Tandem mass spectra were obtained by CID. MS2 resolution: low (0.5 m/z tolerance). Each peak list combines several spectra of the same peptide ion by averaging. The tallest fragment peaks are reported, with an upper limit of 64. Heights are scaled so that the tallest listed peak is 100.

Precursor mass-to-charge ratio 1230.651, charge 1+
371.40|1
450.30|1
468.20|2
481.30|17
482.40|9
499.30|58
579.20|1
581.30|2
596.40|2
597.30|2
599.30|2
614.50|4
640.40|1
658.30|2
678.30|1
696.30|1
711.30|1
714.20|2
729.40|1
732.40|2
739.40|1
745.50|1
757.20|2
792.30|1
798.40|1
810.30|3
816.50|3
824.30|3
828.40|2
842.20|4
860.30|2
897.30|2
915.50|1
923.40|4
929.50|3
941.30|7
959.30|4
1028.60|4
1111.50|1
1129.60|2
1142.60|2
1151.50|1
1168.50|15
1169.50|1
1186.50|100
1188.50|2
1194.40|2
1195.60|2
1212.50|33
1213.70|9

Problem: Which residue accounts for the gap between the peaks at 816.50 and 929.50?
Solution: Observed 113.00, residue mass 113.08, matched to leucine or isoleucine (L/I).

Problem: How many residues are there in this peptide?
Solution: Number of residues: 11.

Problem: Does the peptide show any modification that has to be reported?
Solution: None to report.

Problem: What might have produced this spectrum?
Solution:
1. TTVLAMDQVPR [99%]

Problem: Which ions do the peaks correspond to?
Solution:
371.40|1 [?]
450.30|1 [?]
468.20|2 [?]
481.30|17 [y4-18]
482.40|9 [?]
499.30|58 [y4]
579.20|1 [?]
581.30|2 [?]
596.40|2 [?]
597.30|2 [?]
599.30|2 [?]
614.50|4 [?]
640.40|1 [?]
658.30|2 [?]
678.30|1 [?]
696.30|1 [?]
711.30|1 [?]
714.20|2 [?]
729.40|1 [?]
732.40|2 [?]
739.40|1 [?]
745.50|1 [?]
757.20|2 [?]
792.30|1 [?]
798.40|1 [?]
810.30|3 [?]
816.50|3 [y7]
824.30|3 [?]
828.40|2 [?]
842.20|4 [?]
860.30|2 [?]
897.30|2 [?]
915.50|1 [?]
923.40|4 [?]
929.50|3 [y8]
941.30|7 [?]
959.30|4 [?]
1028.60|4 [?]
1111.50|1 [?]
1129.60|2 [?]
1142.60|2 [?]
1151.50|1 [?]
1168.50|15 [?]
1169.50|1 [?]
1186.50|100 [?]
1188.50|2 [?]
1194.40|2 [?]
1195.60|2 [?]
1212.50|33 [precursor-18]
1213.70|9 [?]